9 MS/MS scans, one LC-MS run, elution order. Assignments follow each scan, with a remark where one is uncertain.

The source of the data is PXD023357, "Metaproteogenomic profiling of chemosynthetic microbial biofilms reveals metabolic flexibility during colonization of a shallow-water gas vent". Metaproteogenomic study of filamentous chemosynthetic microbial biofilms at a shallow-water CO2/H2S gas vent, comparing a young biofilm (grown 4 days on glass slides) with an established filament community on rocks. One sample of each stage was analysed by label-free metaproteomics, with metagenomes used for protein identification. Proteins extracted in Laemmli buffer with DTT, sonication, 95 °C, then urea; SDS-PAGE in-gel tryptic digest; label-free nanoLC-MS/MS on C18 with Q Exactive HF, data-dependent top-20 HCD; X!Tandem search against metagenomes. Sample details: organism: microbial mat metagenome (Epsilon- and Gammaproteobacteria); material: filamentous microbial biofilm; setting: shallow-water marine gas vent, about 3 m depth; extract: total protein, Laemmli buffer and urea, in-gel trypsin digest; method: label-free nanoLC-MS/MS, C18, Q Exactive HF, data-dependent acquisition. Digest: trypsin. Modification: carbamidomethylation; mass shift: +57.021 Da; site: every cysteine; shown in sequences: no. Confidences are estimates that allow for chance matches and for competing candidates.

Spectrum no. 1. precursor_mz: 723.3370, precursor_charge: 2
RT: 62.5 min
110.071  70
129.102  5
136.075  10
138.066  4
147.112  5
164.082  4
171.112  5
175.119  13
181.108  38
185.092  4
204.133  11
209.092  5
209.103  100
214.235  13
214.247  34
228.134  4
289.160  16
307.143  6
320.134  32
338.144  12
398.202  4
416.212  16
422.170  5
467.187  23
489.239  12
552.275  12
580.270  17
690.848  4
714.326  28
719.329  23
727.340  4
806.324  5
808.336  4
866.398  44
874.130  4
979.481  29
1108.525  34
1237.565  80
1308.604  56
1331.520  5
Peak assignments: no assignments
Assignment: no peptide assigned
Neutral mass: 1444.659 Da

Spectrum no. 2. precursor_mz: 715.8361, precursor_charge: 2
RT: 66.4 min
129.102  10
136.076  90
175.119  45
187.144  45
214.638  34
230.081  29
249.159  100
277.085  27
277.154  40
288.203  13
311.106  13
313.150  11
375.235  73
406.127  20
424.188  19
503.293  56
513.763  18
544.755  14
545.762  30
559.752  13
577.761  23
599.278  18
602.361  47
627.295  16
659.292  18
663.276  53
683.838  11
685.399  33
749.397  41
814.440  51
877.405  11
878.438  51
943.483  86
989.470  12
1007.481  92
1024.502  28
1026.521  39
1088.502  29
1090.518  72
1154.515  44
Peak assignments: no assignments
Assignment: unidentified
Neutral mass: 1429.658 Da

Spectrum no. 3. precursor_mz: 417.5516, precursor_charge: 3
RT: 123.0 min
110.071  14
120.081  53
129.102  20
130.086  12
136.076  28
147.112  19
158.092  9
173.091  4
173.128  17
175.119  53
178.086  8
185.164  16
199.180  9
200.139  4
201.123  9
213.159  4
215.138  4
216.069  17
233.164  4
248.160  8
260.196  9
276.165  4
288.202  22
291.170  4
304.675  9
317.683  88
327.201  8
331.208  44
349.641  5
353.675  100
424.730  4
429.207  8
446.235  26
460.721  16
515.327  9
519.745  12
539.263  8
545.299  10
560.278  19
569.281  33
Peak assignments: y1 175.119, y3 331.208, y4 446.235, y5 545.299, y6++ 349.641, y9++ 519.745, y10++ 569.281, b2 213.159, b3 327.201, y1-NH3 158.092, y4-NH3 429.207, y10-H2O++ 560.278, a2 185.164
Assignment: IVNIIDVDGVR, carrying a calcium ion in place of two protons (+37.947 Da) at an undetermined site 90%
Neutral mass: 1249.633 Da

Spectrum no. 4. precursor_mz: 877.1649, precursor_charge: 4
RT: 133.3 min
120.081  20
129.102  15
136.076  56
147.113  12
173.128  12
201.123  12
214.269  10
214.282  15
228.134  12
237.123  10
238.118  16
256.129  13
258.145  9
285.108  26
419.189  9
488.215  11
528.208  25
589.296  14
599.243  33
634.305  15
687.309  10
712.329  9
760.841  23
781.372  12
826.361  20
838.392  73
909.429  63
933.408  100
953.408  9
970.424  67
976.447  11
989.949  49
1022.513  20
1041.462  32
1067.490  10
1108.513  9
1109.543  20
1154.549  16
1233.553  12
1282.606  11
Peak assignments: y1 147.113, y5 634.305, y6 781.372, y8 909.429, y9 1022.513, y10 1109.543, b8 953.408, b13++ 760.841, b14++ 826.361, b16++ 933.408, b17++ 989.949, y1-H2O 129.102, y2-H2O 258.145, b12-H2O++ 687.309, b20-H2O++ 1108.513, b22-H2O++ 1233.553, SI-CO internal 173.128, SI internal 201.123, PGT-H2O internal 238.118, PGT internal 256.129, PGTY internal 419.189, immonium F 120.081, immonium Y 136.076
Assignment: TEVSFHHDSHTLEMVDLPGTYSIAGFTNE(+14.02)EK 35%; alternatively TEVSFHHDSHTLEMVDLPGTYSIAGFTNEE(+14.02)K 5%
Neutral mass: 3504.630 Da

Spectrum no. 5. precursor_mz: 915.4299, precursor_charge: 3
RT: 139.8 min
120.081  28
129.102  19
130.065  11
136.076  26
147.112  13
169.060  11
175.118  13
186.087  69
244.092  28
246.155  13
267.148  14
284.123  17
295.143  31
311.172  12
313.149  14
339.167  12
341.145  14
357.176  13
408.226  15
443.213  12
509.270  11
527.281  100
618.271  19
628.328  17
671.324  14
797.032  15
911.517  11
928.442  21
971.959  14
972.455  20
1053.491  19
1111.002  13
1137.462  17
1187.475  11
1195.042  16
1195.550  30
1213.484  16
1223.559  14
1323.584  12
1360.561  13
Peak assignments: y1 147.112, y5 527.281, y6 628.328, y9 911.517, y17++ 928.442, y18++ 971.959, y19++ 1053.491, y20++ 1111.002, y22++ 1195.042, y23++ 1223.559, b2 186.087, y1-H2O 129.102, y5-H2O 509.270, b2-NH3 169.060, b4-NH3 339.167, PAD internal 284.123, GPAD internal 341.145, immonium Y 136.076, y18++ iso1 972.455, y22++ iso1 1195.550
Assignment: ANLGPADYSPYPVATYDGILTPPEGK with a calcium ion in place of two protons (+37.947 Da) (unlocalised) 40%
Neutral mass: 2743.268 Da

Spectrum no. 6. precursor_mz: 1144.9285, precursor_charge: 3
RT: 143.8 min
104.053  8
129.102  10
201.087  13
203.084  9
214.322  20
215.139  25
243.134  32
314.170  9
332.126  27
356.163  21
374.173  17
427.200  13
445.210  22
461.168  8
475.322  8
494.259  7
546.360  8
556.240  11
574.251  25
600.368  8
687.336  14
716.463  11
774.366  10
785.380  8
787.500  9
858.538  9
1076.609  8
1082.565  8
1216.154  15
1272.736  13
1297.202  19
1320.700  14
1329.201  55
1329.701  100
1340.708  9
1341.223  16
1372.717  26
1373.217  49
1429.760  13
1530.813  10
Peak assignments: y4 475.322, y5 546.360, y7 716.463, y8 787.500, y9 858.538, y11 1076.609, y13 1272.736, y16 1530.813, y22++ 1082.565, y25++ 1216.154, y27++ 1329.201, y28++ 1372.717, b2 243.134, b3 374.173, b4 445.210, b5 574.251, b6 687.336, b7 774.366, y1-H2O 129.102, y27-CH4SO++ 1297.202, y28-CH4SO++ 1340.708, b3-H2O 356.163, b4-H2O 427.200, b5-H2O 556.240, a2 215.139, AE internal 201.087, MA internal 203.084, AEL internal 314.170, MAE internal 332.126, PEGPI internal 494.259, immonium M 104.053, y27++ iso1 1329.701, y28++ iso1 1373.217
Assignment: EIMAELSPEGPIYQAGTLSGNPVAM(+15.99)AAGLASLKK isolated at M+2 90%
Molecular formula: C150H248N38O49S2; Bond coverage: 16 of 33; Neutral mass: 3431.764 Da (M+2 peak)

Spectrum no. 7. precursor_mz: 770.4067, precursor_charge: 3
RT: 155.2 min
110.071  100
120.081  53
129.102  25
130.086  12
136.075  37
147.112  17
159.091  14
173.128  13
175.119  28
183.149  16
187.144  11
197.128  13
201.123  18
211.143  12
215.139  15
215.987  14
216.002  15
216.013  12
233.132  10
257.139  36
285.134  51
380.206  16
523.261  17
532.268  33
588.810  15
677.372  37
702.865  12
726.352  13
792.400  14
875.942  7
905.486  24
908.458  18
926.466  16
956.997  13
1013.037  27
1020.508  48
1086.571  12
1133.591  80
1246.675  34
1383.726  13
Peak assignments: y1 175.119, y5 677.372, y6 792.400, y7 905.486, y8 1020.508, y9 1133.591, y10 1246.675, y11 1383.726, y17++ 1013.037, y18++ 1086.571, b2 285.134, b6 726.352, b8 926.466, b9++ 532.268, b10++ 588.810, b12++ 702.865, b3-H2O 380.206, b8-H2O 908.458, b9-H2O++ 523.261, a2 257.139, VT-CO internal 173.128, VT internal 201.123, immonium H 110.071, immonium F 120.081
Assignment: HFIN(+0.98)NVVTHILDLDFQNIR 40%; alternatively HFINN(+0.98)VVTHILDLDFQNIR 30%; alternatively HFLNN(+0.98)VVTHILDLDFQNIR 30%
Neutral mass: 2308.198 Da

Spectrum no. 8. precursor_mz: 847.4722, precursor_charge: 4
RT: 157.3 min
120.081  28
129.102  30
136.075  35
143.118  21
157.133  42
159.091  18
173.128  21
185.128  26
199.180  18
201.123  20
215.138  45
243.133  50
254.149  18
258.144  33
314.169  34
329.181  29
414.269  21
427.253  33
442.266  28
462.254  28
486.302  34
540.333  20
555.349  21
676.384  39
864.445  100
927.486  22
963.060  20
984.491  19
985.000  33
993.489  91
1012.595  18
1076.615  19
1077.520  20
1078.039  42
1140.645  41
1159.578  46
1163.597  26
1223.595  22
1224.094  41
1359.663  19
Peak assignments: y4 462.254, y6 676.384, y8 864.445, y9 993.489, y11 1163.597, b2 243.133, b3 314.169, b4 427.253, b5 540.333, b19++ 1076.615, b21++ 1140.645, y1-H2O 129.102, a2 215.138, AI-CO internal 157.133, IS-CO internal 173.128, AI internal 185.128, IS internal 201.123, IKPF internal 486.302, immonium F 120.081
Assignment: IEAIIKPFKLEDVKDALVEAGIEGMTISEVK isolated at M+1 90%
Molecular formula: C153H257N35O48S; Bond coverage: 11 of 30; Neutral mass: 3385.860 Da (M+1 peak)

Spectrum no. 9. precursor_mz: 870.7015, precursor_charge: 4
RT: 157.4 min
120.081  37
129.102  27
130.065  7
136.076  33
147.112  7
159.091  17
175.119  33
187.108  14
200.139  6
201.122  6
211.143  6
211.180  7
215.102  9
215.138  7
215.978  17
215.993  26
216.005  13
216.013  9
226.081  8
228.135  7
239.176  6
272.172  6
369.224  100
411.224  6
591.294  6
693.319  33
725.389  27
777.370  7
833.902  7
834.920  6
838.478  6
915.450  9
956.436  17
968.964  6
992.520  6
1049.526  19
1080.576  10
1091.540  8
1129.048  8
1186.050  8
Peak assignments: y1 175.119, y2 272.172, y3 369.224, y6 725.389, y7 838.478, y9 1080.576, b10++ 591.294, b12++ 777.370, b13++ 833.902, b14++ 915.450, y7-NH3++ 411.224, NL-CO internal 200.139, LS internal 201.122, TL internal 215.138, NL internal 228.135, immonium Y 136.076, immonium W 159.091
Assignment: TKEELSNHLEWWLYTLQNLNQLQEVPPR isolated at M+1 90%
Molecular formula: C158H240N42O47; Bond coverage: 10 of 27; Neutral mass: 3478.777 Da (M+1 peak)